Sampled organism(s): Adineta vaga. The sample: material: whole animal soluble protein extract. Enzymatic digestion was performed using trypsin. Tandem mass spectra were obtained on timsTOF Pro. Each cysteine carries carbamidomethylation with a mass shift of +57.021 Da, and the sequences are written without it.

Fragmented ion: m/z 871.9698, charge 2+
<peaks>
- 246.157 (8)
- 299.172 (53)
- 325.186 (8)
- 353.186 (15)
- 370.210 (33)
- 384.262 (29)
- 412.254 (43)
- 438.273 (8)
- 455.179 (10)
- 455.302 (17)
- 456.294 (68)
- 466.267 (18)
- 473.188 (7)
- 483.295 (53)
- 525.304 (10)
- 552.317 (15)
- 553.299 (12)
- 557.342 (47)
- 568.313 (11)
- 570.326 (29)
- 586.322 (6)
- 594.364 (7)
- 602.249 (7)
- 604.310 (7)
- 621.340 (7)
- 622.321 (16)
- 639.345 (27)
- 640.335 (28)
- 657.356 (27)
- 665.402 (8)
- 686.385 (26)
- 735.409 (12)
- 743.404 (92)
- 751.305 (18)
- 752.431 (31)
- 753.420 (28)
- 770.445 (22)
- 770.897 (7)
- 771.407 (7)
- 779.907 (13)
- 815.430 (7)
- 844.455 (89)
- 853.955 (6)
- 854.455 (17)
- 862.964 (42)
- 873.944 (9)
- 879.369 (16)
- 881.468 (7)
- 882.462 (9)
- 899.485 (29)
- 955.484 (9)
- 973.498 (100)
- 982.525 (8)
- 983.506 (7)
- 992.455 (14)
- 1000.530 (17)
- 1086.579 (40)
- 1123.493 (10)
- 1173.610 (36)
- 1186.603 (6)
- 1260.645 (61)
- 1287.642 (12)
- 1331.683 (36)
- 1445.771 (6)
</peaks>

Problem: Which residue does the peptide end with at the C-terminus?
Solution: Arginine (R).

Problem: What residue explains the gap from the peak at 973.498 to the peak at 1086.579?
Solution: The gap equals 113.081 and corresponds to leucine or isoleucine (L/I), which has a residue mass of 113.084.

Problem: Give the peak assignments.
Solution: 246.157 [y(2)]; 456.294 [y(4)]; 557.342 [y(5)]; 686.385 [y(6)]; 743.404 [y(7)]; 844.455 [y(8)]; 973.498 [y(9)]; 1086.579 [y(10)]; 1173.610 [y(11)]; 1260.645 [y(12)]; 1331.683 [y(13)]; 779.907 [y(15)²⁺]; 815.430 [y(16)²⁺]; 299.172 [b(3)]; 412.254 [b(4)]; 483.295 [b(5)]; 570.326 [b(6)]; 657.356 [b(7)]; 770.445 [b(8)]; 899.485 [b(9)]; 1000.530 [b(10)]; 1186.603 [b(12)]; 1287.642 [b(13)]; 955.484 [y(9)-H2O]; 622.321 [y(12)-NH3²⁺]; 770.897 [y(15)-H2O²⁺]; 466.267 [b(5)-NH3]; 552.317 [b(6)-H2O]; 553.299 [b(6)-NH3]; 639.345 [b(7)-H2O]; 640.335 [b(7)-NH3]; 752.431 [b(8)-H2O]; 753.420 [b(8)-NH3]; 881.468 [b(9)-H2O]; 882.462 [b(9)-NH3]; 982.525 [b(10)-H2O]; 983.506 [b(10)-NH3]; 384.262 [a(4)]; 455.302 [a(5)]; 862.964 [p-H2O²⁺]; 370.210 [ANLA internal]

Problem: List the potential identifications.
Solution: IANLASSLETGETPIAR (confident)
Probable second peptide in the scan: EIDDFMIQEDGTDSK (2+, m/z 871.88): 473.188 [b(4)]; 879.369 [y(8)]; 992.455 [y(9)]; 1123.493 [y(10)]